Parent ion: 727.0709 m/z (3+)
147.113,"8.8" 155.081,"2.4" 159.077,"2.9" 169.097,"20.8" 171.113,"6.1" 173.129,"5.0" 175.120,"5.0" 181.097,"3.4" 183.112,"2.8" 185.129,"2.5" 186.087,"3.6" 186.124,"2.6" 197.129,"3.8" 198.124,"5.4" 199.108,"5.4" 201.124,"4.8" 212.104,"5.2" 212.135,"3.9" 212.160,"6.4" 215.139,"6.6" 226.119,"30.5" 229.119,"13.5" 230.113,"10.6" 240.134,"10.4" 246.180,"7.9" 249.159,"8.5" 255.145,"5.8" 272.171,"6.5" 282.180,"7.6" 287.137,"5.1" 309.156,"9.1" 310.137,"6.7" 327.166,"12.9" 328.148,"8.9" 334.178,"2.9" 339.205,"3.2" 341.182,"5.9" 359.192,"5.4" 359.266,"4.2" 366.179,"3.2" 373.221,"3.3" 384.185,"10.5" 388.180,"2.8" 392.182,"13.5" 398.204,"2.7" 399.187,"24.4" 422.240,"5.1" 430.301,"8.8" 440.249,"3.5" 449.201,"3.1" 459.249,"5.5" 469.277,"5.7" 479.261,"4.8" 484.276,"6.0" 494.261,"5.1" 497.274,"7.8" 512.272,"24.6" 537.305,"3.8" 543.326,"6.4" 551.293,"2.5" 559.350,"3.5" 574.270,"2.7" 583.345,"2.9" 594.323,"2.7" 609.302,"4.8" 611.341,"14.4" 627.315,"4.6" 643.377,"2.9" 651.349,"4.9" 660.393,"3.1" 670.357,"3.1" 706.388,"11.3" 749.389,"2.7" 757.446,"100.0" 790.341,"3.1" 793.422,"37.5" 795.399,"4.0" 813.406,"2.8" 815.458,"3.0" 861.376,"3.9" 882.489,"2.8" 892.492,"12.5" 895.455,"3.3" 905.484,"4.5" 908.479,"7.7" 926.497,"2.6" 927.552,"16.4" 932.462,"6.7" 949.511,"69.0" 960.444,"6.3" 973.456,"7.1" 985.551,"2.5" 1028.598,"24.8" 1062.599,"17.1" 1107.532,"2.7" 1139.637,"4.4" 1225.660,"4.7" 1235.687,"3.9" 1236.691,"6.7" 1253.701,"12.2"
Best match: GSITQGTPALPQTGIPTEALVK 0.99
Modifications: none; Formula: C96H163N25O32; Mass error: +0.6 ppm; Cleavages seen: 12 of 21; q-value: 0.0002; Taxon: Homo sapiens; Measured neutral mass: 2178.191 Da; Order not fixed by the main ion series: G1-T4, Q5-A9, P11-Q12, G14-I15
Interpreted peaks: 147.113 is y1 | 246.180 is y2 | 359.266 is y3 | 430.301 is y4 | 559.350 is y5 | 660.393 is y6 | 757.446 is y7 | 927.552 is y9 | 1028.598 is y10 | 1253.701 is y12 | 359.192 is b4 | 813.406 is b9 | 926.497 is b10 | 1139.637 is y11-NH3 | 1235.687 is y12-H2O | 1236.691 is y12-NH3 | 240.134 is b3-H2O | 341.182 is b4-H2O | 627.315 is b7-H2O | 795.399 is b9-H2O | 908.479 is b10-H2O | 282.180 is internal-PAL | 287.137 is internal-TQG | 309.156 is internal-PQT-H2O | 310.137 is internal-PTE-H2O | 327.166 is internal-PQT | 328.148 is internal-PTE | 339.205 is internal-LPQ | 384.185 is internal-QGTP | 388.180 is internal-TQGT | 399.187 is internal-PTEA | 440.249 is internal-LPQT | 497.274 is internal-PQTGI | 512.272 is internal-PTEAL | 594.323 is internal-PQTGIP | 611.341 is internal-PTEALV

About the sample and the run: Organism: Homo sapiens. Sample details: material: cells; extract: streptavidin pull-down of biotinylated proteins. Digestion: trypsin. For these measurements the instrument was Q Exactive HF. Note that fragments of known charge are reported as if singly charged.